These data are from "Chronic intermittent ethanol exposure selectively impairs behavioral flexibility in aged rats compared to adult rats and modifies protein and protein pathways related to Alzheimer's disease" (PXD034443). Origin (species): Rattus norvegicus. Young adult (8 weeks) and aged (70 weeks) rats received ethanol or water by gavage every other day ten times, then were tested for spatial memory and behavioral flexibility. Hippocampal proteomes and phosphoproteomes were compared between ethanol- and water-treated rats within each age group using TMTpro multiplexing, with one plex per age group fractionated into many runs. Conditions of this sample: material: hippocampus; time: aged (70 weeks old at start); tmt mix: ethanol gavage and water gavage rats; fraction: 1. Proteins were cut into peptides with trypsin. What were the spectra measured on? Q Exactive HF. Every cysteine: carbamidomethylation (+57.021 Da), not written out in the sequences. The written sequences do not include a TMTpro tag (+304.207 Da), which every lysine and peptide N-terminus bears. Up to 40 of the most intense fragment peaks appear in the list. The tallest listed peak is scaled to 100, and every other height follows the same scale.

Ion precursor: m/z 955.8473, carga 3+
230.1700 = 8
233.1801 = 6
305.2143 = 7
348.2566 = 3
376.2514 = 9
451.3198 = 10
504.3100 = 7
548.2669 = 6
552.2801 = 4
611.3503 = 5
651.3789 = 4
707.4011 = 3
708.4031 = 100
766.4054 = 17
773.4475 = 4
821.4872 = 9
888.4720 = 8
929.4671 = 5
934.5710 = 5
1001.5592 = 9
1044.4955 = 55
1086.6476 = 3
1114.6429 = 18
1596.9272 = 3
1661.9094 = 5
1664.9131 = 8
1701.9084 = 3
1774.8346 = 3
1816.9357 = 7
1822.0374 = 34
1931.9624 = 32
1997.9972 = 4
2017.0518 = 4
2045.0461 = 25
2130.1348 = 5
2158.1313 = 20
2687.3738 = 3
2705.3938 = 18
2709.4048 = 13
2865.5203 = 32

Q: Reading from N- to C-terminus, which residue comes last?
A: Lysine, symbol K.

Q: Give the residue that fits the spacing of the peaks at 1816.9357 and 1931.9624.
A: It works out to 115.0267, which fits aspartate (D) (residue mass 115.0269).

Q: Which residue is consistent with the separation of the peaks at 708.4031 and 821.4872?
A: It works out to 113.0841, which fits leucine or isoleucine (L/I) (residue mass 113.0841).

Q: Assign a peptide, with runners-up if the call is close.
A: AQFDYDPQKDDLIPCK (confidence 99%)

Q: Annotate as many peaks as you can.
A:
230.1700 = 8 unassigned
233.1801 = 6 unassigned
305.2143 = 7 intact tag
348.2566 = 3 a(1)
376.2514 = 9 b(1)
451.3198 = 10 y(1)
504.3100 = 7 b(2)
548.2669 = 6 unassigned
552.2801 = 4 unassigned
611.3503 = 5 y(2)
651.3789 = 4 b(3)
707.4011 = 3 unassigned
708.4031 = 100 y(3)
766.4054 = 17 b(4)
773.4475 = 4 internal DPQK
821.4872 = 9 y(4)
888.4720 = 8 internal PQKDD
929.4671 = 5 b(5)
934.5710 = 5 y(5)
1001.5592 = 9 internal PQKDDL
1044.4955 = 55 b(6)
1086.6476 = 3 unassigned
1114.6429 = 18 unassigned
1596.9272 = 3 y(8)
1661.9094 = 5 unassigned
1664.9131 = 8 unassigned
1701.9084 = 3 b(9)
1774.8346 = 3 unassigned
1816.9357 = 7 b(10)
1822.0374 = 34 y(10)
1931.9624 = 32 b(11)
1997.9972 = 4 unassigned
2017.0518 = 4 a(12)
2045.0461 = 25 b(12)
2130.1348 = 5 a(13)
2158.1313 = 20 b(13)
2687.3738 = 3 unassigned
2705.3938 = 18 unassigned
2709.4048 = 13 unassigned
2865.5203 = 32 precursor

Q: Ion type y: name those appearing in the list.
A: y1, y2, y3, y4, y5, y8 and y10.

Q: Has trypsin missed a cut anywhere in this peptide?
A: 1 found, after K9.